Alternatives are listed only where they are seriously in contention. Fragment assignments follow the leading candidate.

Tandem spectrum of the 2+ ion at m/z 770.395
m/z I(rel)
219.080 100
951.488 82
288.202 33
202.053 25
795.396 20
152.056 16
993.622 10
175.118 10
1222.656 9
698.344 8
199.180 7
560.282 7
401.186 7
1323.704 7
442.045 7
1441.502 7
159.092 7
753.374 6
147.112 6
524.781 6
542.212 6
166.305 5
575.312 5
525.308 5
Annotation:
mz,ion
147.112,y1
219.080,b2
401.186,b4-H2O
575.312,y5
795.396,y7
951.488,y9
1222.656,y12
Proposed sequence: AM(+15.99)VTAVGVGYSNLNK
Confidence in the match: 90%
Lower-ranked matches: -
Formula: C66H110N18O22S
Share of listed intensity explained: 57%
Cleavages seen: 6 of 14
Protein: Probable RNA 3'-terminal phosphate cyclase-like protein (ZK1127.5, Q23400)
Position in protein: 362-376
Organism: Caenorhabditis elegans

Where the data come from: Organism: Caenorhabditis elegans. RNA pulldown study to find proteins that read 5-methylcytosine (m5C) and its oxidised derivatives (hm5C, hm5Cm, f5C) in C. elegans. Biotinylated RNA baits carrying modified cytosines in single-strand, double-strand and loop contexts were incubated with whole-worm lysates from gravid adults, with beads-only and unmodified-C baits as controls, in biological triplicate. Conditions of this sample: material: whole worm lysate, RNA bait pulldown; time: gravid adult; medium: NGM plates with E. coli HB101. Proteins were proteolysed with trypsin. Instrument | Q Exactive. Fragments with a clear isotope pattern were recalculated as singly charged ions.